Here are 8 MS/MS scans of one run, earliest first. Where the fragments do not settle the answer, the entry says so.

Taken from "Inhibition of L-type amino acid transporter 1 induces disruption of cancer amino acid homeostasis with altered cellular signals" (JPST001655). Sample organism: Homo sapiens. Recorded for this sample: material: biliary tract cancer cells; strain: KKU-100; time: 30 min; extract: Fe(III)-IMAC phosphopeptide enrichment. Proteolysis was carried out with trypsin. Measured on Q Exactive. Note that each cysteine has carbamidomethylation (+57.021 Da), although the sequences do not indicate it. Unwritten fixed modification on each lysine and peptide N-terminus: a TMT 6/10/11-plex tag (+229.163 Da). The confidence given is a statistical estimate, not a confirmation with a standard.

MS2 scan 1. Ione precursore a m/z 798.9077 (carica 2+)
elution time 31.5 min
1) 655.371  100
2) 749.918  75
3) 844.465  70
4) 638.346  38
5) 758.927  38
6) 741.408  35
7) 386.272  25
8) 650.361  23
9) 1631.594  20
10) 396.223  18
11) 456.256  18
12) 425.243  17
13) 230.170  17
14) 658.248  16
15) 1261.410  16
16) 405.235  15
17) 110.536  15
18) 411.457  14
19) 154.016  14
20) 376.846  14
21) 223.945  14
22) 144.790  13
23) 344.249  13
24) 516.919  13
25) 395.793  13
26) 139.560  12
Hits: {"REGT[Phospho]PPPPPPSR": "probable, 90%"}
Modifications: phosphorylation on T4; Chemical formula: C64[13C]4H111N19[15N]O22P; Intensity explained: 51%; Bonds covered: 4 of 11; Protein's organism: Homo sapiens; Measured neutral mass: 1595.801 Da
Interpreted peaks: 456.256 = y4; 650.361 = y6 +PP; 844.465 = y8 +PP; 386.272 = b1 +R; 655.371 = b4-H3PO4; 425.243 = b6-H3PO4++; 749.918 = precursor-H3PO4++; 230.170 = whole tag

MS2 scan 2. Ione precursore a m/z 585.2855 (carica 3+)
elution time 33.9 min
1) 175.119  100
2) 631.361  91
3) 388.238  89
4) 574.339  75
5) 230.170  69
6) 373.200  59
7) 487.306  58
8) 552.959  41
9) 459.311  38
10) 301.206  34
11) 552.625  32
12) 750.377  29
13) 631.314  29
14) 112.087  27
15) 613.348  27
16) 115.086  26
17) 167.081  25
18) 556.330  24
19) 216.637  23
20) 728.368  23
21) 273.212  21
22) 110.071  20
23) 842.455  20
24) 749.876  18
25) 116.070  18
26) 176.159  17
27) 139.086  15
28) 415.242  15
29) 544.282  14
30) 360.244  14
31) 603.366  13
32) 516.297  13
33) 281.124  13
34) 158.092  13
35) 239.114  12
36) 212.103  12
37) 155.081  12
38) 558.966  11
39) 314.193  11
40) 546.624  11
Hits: {"ASVSGPNS[Phospho]PSETRR": "secure, 99%"}
Modifications: phosphorylation on S8; Chemical formula: C65[13C]4H118N22[15N]O28P; Intensity explained: 81%; Bonds covered: 9 of 13; Protein's organism: Homo sapiens; Measured neutral mass: 1752.835 Da
Interpreted peaks: 175.119 = y1 +R; 216.637 = y3++ +TR; 373.200 = y6++ +PSE; 301.206 = b1 +A; 388.238 = b2 +S; 487.306 = b3 +V; 574.339 = b4 +S; 631.361 = b5 +G; 842.455 = b7 +PN; 158.092 = y1-NH3; 314.193 = y2-NH3; 415.242 = y3-NH3; 544.282 = y4-NH3; 631.314 = y5-NH3; 728.368 = y6-NH3; 556.330 = b4-H2O; 613.348 = b5-H2O; 273.212 = a1; 360.244 = a2; 459.311 = a3; 603.366 = a5; 552.625 = precursor-H3PO4+++; 155.081 = int GP; 212.103 = int PN; 112.087 = R-NH3 immonium; 230.170 = whole tag; 552.959 = precursor-H3PO4+++ isotope

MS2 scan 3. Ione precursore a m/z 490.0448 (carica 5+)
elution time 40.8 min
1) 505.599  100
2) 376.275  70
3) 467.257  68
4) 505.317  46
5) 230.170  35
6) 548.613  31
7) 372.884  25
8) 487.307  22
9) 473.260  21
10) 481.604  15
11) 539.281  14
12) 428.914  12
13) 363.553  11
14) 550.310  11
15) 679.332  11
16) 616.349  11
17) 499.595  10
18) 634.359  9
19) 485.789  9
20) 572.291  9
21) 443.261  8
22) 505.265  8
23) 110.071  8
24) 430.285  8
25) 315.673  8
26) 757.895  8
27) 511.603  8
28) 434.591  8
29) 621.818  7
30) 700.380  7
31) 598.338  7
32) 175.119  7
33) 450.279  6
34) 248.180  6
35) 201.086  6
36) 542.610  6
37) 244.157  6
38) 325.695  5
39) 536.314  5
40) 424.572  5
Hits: {"ERDKEVS[Phospho]DDEAEEK": "secure, 99%"}
Modifications: phosphorylation on S7; Chemical formula: C90[13C]12H168N22[15N]3O41P; Intensity explained: 39%; Bonds covered: 5 of 13; Protein's organism: Homo sapiens; Measured neutral mass: 2445.188 Da
Interpreted peaks: 376.275 = y1 +K; 505.317 = y2 +E; 634.359 = y3 +E; 315.673 = b3++ +ERD; 372.884 = b5+++ +KE; 487.307 = y2-H2O; 244.157 = y2-H2O++; 616.349 = y3-H2O; 485.789 = b4-NH3++; 550.310 = b5-NH3++; 700.380 = b8-H3PO4++; 757.895 = b9-H3PO4++; 230.170 = whole tag

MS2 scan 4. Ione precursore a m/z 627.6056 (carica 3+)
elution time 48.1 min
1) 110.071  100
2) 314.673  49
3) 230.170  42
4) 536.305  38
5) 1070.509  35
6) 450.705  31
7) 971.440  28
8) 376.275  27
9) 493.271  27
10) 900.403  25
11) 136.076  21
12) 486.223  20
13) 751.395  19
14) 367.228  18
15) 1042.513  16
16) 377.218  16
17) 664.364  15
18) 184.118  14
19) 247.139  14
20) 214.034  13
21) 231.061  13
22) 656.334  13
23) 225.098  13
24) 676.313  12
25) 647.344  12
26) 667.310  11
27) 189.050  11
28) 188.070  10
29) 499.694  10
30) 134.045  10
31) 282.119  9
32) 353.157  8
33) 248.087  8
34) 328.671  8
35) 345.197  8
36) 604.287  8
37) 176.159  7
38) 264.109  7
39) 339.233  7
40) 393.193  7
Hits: {"HGS[Phospho]YEDAVHSGALND": "secure, 99%"}
Modifications: phosphorylation on S3; Chemical formula: C73[13C]4H115N21[15N]O31P; Intensity explained: 67%; Bonds covered: 4 of 14; Protein's organism: Homo sapiens; Measured neutral mass: 1879.795 Da
Interpreted peaks: 134.045 = y1 +D; 248.087 = y2 +N; 367.228 = b1 +H; 184.118 = b1++; 499.694 = b6++; 231.061 = y2-NH3; 493.271 = b3-H3PO4; 247.139 = b3-H3PO4++; 656.334 = b4-H3PO4; 328.671 = b4-H3PO4++; 393.193 = b5-H3PO4++; 900.403 = b6-H3PO4; 450.705 = b6-H3PO4++; 971.440 = b7-H3PO4; 486.223 = b7-H3PO4++; 1070.509 = b8-H3PO4; 604.287 = b9-H3PO4++; 676.313 = b11-H3PO4++; 339.233 = a1; 225.098 = int HS; 264.109 = int HSG-H2O; 282.119 = int HSG; 353.157 = int HSGA; 110.071 = H immonium; 136.076 = Y immonium; 230.170 = whole tag

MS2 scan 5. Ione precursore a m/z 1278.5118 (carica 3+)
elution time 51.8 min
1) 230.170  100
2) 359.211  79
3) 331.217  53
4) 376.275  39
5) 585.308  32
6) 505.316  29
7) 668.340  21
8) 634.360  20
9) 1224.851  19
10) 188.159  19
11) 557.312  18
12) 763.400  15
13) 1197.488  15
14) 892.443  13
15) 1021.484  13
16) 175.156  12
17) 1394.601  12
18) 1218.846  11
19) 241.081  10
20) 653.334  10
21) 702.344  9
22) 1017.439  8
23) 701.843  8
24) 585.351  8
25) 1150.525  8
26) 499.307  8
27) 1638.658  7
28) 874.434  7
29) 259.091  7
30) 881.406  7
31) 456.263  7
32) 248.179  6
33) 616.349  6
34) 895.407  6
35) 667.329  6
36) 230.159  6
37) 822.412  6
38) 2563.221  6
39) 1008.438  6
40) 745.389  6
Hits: {"EPEM[Oxidation]PGPREES[Phospho]EEEEDEDDEEEEEEEK": "probable, 90%"}
Modifications: oxidation on M4 and phosphorylation on S11; Chemical formula: C145[13C]8H232N33[15N]2O75PS; Intensity explained: 75%; Bonds covered: 12 of 26; Protein's organism: Homo sapiens; Measured neutral mass: 3832.514 Da
Interpreted peaks: 376.275 = y1 +K; 505.316 = y2 +E; 634.360 = y3 +E; 763.400 = y4 +E; 892.443 = y5 +E; 1021.484 = y6 +E; 1150.525 = y7 +E; 1394.601 = y9 +DE; 1638.658 = y11 +ED; 359.211 = b1 +E; 456.263 = b2 +P; 585.308 = b3 +E; 616.349 = y3-H2O; 745.389 = y4-H2O; 874.434 = y5-H2O; 668.340 = b4-CH4SO; 822.412 = b6-CH4SO; 331.217 = a1; 557.312 = a3; 241.081 = int EE-H2O; 259.091 = int EE; 230.170 = whole tag

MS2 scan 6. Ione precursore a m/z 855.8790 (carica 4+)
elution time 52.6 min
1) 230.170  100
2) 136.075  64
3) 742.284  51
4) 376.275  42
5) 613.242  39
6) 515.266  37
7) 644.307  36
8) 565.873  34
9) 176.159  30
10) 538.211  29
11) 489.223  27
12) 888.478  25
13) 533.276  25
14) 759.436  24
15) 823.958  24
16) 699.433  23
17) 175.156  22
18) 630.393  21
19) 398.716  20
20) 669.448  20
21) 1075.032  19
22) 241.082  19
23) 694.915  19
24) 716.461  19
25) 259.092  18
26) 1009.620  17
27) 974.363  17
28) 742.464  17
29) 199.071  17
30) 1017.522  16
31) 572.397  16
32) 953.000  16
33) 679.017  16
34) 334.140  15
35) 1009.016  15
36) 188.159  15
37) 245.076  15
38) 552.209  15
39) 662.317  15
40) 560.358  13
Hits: {"ST[Phospho]DEYS[Phospho]EADEEEEEEEGKPSRK": "uncertain, 50%", "S[Phospho]TDEYS[Phospho]EADEEEEEEEGKPSRK": "uncertain, 45%"}
The doubt is over which residue is modified.
Protein's organism: Homo sapiens; Measured neutral mass: 3419.487 Da
Interpreted peaks, taking the likeliest candidate: 376.275 = y1 +K; 716.461 = y4 +PSR; 565.873 = y6++ +GK; 630.393 = y7++ +E; 694.915 = y8++ +E; 759.436 = y9++ +E; 823.958 = y10++ +E; 888.478 = y11++ +E; 953.000 = y12++ +E; 1017.522 = y13++ +E; 1075.032 = y14++ +D; 613.242 = b3 +ST[Phospho]D; 742.284 = b4 +E; 699.433 = y4-NH3; 1009.016 = y13-NH3++; 515.266 = b3-H3PO4; 644.307 = b4-H3PO4; 974.363 = b6-H3PO4; 241.082 = int EE-H2O; 245.076 = int DE; 259.092 = int EE; 136.075 = Y immonium; 230.170 = whole tag

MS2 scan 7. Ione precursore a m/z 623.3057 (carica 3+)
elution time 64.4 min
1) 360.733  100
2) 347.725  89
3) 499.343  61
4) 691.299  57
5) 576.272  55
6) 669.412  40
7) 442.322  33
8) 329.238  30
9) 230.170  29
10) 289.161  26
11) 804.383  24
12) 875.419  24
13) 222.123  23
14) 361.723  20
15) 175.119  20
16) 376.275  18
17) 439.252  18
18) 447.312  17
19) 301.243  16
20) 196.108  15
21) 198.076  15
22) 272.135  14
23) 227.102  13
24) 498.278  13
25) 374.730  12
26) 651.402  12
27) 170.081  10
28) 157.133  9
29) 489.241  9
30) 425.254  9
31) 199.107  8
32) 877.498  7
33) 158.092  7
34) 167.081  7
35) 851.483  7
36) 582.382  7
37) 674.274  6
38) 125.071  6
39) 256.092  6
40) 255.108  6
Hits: {"VLGTS[Phospho]PEAIDSAENR": "favoured, 75%", "VLGT[Phospho]SPEAIDSAENR": "outside chance, 20%"}
The doubt is over which residue is modified.
Protein's organism: Homo sapiens; Measured neutral mass: 1866.895 Da
Interpreted peaks, taking the likeliest candidate: 175.119 = y1 +R; 289.161 = y2 +N; 489.241 = y4 +AE; 576.272 = y5 +S; 691.299 = y6 +D; 804.383 = y7 +I; 875.419 = y8 +A; 329.238 = b1 +V; 442.322 = b2 +L; 499.343 = b3 +G; 158.092 = y1-NH3; 272.135 = y2-NH3; 674.274 = y6-NH3; 582.382 = b4-H2O; 669.412 = b5-H3PO4; 301.243 = a1; 199.107 = int PE-CO; 227.102 = int PE; 230.170 = whole tag

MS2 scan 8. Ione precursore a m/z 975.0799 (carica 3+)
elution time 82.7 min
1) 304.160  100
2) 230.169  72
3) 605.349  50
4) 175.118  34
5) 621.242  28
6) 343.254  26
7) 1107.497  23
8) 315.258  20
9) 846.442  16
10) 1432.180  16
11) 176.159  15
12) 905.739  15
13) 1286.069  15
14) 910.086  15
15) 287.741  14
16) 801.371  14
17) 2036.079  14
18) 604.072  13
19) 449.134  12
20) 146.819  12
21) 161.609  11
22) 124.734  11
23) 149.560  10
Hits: {"LFDEEEDS[Phospho]S[Phospho]EKLFDDSDER": "probable, 85%"}
Modifications: phosphorylation on S8 and phosphorylation on S9; Chemical formula: C112[13C]8H183N25[15N]2O53P2; Intensity explained: 63%; Bonds covered: 6 of 18; Protein's organism: Homo sapiens; Measured neutral mass: 2922.218 Da
Interpreted peaks: 175.118 = y1 +R; 304.160 = y2 +E; 621.242 = y5 +DSD; 343.254 = b1 +L; 605.349 = b3 +FD; 1107.497 = b7; 315.258 = a1; 230.169 = whole tag